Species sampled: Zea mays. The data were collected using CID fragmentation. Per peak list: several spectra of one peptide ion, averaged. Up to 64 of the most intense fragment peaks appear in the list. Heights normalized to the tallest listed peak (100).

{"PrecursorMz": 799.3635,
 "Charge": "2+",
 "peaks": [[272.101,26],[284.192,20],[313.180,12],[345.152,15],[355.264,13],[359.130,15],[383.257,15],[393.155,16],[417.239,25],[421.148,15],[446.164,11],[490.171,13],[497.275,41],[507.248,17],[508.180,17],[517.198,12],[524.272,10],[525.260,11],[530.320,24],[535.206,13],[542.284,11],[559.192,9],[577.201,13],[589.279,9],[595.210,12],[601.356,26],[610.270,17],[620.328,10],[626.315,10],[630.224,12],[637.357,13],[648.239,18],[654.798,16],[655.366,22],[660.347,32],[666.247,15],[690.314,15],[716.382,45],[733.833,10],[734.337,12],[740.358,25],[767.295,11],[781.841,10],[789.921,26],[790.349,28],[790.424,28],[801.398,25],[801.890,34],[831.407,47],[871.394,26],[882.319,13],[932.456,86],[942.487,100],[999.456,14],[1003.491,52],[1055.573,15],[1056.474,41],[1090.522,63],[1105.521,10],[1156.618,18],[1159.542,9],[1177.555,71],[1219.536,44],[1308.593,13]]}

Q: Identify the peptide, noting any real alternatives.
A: MSAMSSATDN[Deamidated]AIELR [near certain]

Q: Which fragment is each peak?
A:
y(3)	417.239
y(4)	530.320
y(5)	601.356
y(6)	716.382
y(7)	831.407
y(8)	932.456
y(9)	1003.491
y(10)	1090.522
y(11)	1177.555
y(11)²⁺	589.279
y(12)	1308.593
y(12)²⁺	654.798
y(13)²⁺	690.314
y(14)²⁺	733.833
b(4)	421.148
b(5)	508.180
b(6)	595.210
b(7)	666.247
b(8)	767.295
b(9)	882.319
y(11)-H2O	1159.542
b(3)-H2O	272.101
b(5)-H2O	490.171
b(6)-H2O	577.201
b(7)-H2O	648.239
a(4)	393.155
precursor-H2O²⁺	790.349
y(14)²⁺ isotope	734.337

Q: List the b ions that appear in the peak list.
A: b4, b5, b6, b7, b8 and b9.

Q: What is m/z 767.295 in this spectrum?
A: The m/z 767.295 peak is b(8), meaning the first 8 residues (MSAMSSAT), charge 1+.

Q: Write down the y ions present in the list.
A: y3, y4, y5, y6, y7, y8, y9, y10, y11, y12, y13 and y14.

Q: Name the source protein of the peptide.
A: ATP synthase subunit gamma, chloroplastic (P0C1M0), residues 314 to 328.